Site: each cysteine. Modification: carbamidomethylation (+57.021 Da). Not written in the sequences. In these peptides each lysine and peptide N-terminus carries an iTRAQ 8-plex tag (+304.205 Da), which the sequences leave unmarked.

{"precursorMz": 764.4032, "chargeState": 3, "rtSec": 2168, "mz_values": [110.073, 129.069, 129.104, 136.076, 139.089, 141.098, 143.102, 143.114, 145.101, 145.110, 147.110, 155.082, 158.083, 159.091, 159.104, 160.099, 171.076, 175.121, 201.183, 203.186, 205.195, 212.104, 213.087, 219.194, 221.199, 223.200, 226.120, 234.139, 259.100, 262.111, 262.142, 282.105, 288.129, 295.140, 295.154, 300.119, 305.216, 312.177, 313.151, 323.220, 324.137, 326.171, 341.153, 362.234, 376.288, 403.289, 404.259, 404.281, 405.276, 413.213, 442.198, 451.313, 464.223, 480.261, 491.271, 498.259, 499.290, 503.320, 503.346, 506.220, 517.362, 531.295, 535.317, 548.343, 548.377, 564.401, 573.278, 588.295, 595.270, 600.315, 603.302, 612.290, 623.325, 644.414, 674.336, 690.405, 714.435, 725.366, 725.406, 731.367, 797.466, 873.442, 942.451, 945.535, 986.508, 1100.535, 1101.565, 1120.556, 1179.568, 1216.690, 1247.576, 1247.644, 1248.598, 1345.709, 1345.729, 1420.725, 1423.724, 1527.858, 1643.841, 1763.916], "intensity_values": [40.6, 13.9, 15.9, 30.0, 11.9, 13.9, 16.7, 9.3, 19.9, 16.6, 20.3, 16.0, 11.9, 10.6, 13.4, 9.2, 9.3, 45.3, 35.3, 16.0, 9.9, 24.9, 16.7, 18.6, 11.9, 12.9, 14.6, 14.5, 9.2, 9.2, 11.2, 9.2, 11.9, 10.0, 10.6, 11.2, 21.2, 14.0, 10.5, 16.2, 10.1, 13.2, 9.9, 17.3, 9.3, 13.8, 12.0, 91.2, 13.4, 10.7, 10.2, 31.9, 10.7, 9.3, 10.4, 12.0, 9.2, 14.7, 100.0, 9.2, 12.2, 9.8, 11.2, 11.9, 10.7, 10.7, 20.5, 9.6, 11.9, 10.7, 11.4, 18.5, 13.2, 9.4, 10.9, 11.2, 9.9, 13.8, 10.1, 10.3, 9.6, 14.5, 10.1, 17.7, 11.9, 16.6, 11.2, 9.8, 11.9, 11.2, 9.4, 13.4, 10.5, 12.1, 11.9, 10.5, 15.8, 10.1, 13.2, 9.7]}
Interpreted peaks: 175.121 = y1; 312.177 = y2; 498.259 = y3; 612.290 = y4; 986.508 = y7; 1100.535 = y8; 404.281 = b1; 503.346 = b2; 714.435 = b4; 295.154 = y2-NH3; 595.270 = y4-NH3; 376.288 = a1; 295.140 = int(PNT-H2O); 313.151 = int(PNT); 110.073 = immonium H; 159.091 = immonium W
Plausible peptides:
- VVPNTGATFNNFLNWHR (99%)
Calculated monoisotopic mass: 2290.1914 Da | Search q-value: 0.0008 | Stretches of unproven order: P3-N4, T5-F9, N11-L13

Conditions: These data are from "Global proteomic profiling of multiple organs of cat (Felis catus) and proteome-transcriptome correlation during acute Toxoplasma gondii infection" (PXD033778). Source organism: Felis catus. Sample conditions: time: 7 days post-infection. The digesting enzyme was trypsin. Run on TripleTOF 5600.